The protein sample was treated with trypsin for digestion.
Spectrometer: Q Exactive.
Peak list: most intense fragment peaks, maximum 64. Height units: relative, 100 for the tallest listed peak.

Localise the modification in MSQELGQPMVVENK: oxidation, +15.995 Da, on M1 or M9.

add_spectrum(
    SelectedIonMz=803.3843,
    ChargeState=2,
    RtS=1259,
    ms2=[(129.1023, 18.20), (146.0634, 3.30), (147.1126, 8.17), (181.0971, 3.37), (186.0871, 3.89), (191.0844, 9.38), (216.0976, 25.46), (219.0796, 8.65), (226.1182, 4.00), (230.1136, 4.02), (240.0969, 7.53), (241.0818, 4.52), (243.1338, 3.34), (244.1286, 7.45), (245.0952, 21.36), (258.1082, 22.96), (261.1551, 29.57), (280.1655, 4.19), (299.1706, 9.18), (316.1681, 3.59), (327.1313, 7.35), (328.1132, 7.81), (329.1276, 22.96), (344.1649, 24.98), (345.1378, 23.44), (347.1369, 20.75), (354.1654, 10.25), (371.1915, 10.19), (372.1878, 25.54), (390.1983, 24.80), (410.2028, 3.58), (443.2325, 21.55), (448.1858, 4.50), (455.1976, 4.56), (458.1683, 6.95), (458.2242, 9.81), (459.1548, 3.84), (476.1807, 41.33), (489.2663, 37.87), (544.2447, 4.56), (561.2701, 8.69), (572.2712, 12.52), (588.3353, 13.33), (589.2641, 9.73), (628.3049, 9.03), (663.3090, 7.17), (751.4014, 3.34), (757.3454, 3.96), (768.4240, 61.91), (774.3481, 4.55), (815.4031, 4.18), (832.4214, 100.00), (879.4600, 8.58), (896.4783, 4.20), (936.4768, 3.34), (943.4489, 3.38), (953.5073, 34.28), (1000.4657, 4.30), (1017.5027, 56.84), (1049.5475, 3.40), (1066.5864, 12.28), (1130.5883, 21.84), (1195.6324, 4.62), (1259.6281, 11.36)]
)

Placement on M9 fits b4 at 476.1807, y7 at 832.4214 and y9 at 1017.5027; placement on M1 does not. The modification is located at M9, i.e. MSQELGQPM[+15.9949]VVENK.

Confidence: near certain
Matched peaks:
y7	832.4214
y7-CH4SO	768.4240
y9	1017.5027
b4	476.1807
y4	489.2663
y9-CH4SO	953.5073
y2	261.1551
y3-H2O	372.1878
internal-SQ	216.0976
internal-PM[+15.9949]V	344.1649
y3	390.1983
internal-SQE	345.1378
internal-QE	258.1082
b3-H2O	329.1276
y10	1130.5883
internal-PM[+15.9949]VV	443.2325
internal-PM[+15.9949]	245.0952
b3	347.1369
y1-H2O	129.1023
y5	588.3353
internal-PM[+15.9949]VVE	572.2712
y10-CH4SO	1066.5864
y11	1259.6281
internal-QEL	371.1915
internal-SQEL	458.2242
b5	589.2641
a2	191.0844
internal-LGQ	299.1706
a5	561.2701
b2	219.0796
y1	147.1126
internal-QE-H2O	240.0969
y2-NH3	244.1286
internal-SQE-H2O	327.1313
b4-H2O	458.1683
y11-CH4SO	1195.6324
b7	774.3481
a4	448.1858
y8-CH4SO	896.4783
y7-NH3	815.4031
internal-QE-CO	230.1136
internal-QP	226.1182
internal-GQ	186.0871
b4-NH3	459.1548
y8-NH3	943.4489
internal-EL	243.1338